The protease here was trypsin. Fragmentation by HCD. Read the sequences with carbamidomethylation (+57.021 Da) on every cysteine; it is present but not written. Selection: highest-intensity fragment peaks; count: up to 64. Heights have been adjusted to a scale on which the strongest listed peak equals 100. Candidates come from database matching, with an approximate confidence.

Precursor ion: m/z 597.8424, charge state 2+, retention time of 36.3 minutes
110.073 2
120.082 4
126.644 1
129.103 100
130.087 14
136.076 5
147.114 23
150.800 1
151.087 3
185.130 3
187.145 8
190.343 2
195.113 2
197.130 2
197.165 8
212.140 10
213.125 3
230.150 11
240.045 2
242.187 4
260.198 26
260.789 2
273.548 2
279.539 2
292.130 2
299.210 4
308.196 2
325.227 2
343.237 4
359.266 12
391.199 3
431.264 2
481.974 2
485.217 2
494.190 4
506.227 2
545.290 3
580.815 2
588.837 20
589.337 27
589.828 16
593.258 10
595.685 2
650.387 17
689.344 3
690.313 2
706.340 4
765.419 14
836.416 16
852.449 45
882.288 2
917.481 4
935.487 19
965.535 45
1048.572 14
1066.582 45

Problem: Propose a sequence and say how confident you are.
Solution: KTISDSGFVLK (0.99)

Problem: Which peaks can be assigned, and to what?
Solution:
m/z 120.082: Imm-F
m/z 129.103: y1-H2O
m/z 130.087: y1-NH3
m/z 147.114: y1
m/z 212.140: b2-H2O
m/z 213.125: b2-NH3
m/z 230.150: b2
m/z 242.187: y2-H2O
m/z 260.198: y2
m/z 292.130: int(SGF)
m/z 325.227: b3-H2O
m/z 343.237: b3
m/z 359.266: y3
m/z 391.199: int(SGFV)
m/z 545.290: b5
m/z 588.837: parent-H2O^2
m/z 589.337: parent-H2O^2 13C
m/z 650.387: y6
m/z 689.344: b7
m/z 765.419: y7
m/z 836.416: b8
m/z 852.449: y8
m/z 917.481: b9-H2O
m/z 935.487: b9
m/z 965.535: y9
m/z 1048.572: b10
m/z 1066.582: y10

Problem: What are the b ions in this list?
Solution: b2, b3, b5, b7, b8, b9 and b10.

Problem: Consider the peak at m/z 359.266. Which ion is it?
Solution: It is y3 at m/z 359.266: the last 3 residues (VLK), charge 1+.

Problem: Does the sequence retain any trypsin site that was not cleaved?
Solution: 1 missed, following K1.

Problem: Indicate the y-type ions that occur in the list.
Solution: y1, y2, y3, y6, y7, y8, y9 and y10.